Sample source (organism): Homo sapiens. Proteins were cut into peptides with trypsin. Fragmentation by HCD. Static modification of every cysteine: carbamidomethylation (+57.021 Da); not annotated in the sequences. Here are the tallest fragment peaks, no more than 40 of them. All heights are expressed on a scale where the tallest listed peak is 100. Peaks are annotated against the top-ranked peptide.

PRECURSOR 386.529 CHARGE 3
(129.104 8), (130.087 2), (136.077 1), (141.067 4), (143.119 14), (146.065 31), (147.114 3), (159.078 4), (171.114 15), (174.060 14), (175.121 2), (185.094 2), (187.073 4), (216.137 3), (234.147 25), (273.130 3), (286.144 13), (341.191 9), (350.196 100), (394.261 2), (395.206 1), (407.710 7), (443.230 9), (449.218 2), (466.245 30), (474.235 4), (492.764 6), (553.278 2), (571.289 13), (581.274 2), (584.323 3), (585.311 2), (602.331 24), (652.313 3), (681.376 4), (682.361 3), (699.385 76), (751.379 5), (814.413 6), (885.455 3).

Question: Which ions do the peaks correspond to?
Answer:
y6++: 350.20
y6: 699.39
a1: 146.07
int. DPPR: 466.25
y2: 234.15
y5: 602.33
int. VA: 171.11
b1: 174.06
int. VA-CO: 143.12
int. VAD: 286.14
y8++: 443.23
y6-H2O++: 341.19
y1-H2O: 129.10
y7++: 407.71
y9++: 492.76
y7: 814.41
int. AD: 187.07
y6-H2O: 681.38
int. AD-CO: 159.08
y1: 147.11
y6-NH3: 682.36
y8: 885.46
y5-H2O: 584.32
y2-H2O: 216.14
b2: 273.13
int. PPRDS: 553.28
y1-NH3: 130.09

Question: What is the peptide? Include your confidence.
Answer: (ac)-MVADPPRDSK
Match confidence: firm

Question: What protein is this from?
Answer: Neutral amino acid transporter B(0) (SLC1A5, Q15758), residues 1 to 10.

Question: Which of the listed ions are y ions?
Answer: y1, y2, y5, y6, y7, y8 and y9.